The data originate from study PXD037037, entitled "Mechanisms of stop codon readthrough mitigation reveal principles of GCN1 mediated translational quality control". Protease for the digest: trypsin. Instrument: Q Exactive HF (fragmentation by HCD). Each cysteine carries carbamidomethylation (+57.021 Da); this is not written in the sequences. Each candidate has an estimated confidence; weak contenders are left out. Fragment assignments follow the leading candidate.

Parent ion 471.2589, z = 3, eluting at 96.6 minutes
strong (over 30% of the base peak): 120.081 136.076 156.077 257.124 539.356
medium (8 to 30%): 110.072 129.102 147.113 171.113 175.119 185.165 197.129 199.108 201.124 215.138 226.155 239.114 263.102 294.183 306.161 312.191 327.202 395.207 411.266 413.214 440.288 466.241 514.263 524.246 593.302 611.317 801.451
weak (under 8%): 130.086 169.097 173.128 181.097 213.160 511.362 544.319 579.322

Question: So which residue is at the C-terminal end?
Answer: H, histidine.

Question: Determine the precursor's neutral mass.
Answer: A neutral mass of 1410.755 Da follows from (m/z − 1.00728) × 3.

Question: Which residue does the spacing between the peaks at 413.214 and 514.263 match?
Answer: The difference is 101.049, which corresponds to threonine (T), residue mass 101.048.

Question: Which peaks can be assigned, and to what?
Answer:
ion	m/z
y1	156.077
y2	257.124
y4	413.214
y5	514.263
y6	611.317
y6 2+	306.161
b2	226.155
b3	327.202
b4	440.288
b5	539.356
b7	801.451
y2-H2O	239.114
y4-H2O	395.207
y6-H2O	593.302
a5	511.362
int(PT-CO)	171.113
int(VT-CO)	173.128
int(PT-H2O)	181.097
int(LV-CO)	185.165
int(TL-H2O)	197.129
int(PT)	199.108
int(VT)	201.124
int(LV)	213.160
int(TL)	215.138
int(FD)	263.102
int(PTL-H2O)	294.183
int(PTL)	312.191
H immonium	110.072
F immonium	120.081

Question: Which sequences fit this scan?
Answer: KPTLVFDPTGVTH
Assignment confidence: near certain, 99%

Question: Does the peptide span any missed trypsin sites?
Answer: Missed cleavages: none.